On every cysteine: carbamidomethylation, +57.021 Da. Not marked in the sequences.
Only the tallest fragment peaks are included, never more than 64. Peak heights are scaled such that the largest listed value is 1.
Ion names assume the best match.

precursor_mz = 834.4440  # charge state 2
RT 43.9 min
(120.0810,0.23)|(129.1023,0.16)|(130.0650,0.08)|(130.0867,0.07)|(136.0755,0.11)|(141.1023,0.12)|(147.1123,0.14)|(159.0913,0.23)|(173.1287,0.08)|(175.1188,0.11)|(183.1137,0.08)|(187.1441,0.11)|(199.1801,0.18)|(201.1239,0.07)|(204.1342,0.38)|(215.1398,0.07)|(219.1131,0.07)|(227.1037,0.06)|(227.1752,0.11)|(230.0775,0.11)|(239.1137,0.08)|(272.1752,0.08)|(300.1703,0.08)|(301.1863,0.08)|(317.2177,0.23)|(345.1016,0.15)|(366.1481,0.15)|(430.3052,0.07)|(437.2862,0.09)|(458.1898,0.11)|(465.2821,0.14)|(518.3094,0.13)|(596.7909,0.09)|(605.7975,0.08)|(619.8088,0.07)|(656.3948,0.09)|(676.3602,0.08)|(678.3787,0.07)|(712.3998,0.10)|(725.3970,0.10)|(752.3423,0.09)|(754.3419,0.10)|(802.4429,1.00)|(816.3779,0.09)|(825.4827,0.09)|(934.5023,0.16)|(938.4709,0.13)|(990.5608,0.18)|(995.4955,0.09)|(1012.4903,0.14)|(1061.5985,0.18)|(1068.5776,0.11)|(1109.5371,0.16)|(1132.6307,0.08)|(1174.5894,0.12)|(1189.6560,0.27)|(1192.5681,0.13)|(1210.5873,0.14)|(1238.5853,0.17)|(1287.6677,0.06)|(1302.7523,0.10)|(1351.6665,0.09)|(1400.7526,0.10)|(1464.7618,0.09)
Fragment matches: -
Peptide candidates: unassigned
Neutral mass: 1666.873 Da

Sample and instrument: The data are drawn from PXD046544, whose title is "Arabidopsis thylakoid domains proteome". Derived from Arabidopsis thaliana. Conditions of this sample: strain: Col-0; genotype: wild type; material: thylakoid grana fraction. For digestion, trypsin was used. The spectra come from Q Exactive, and fragmentation was by HCD.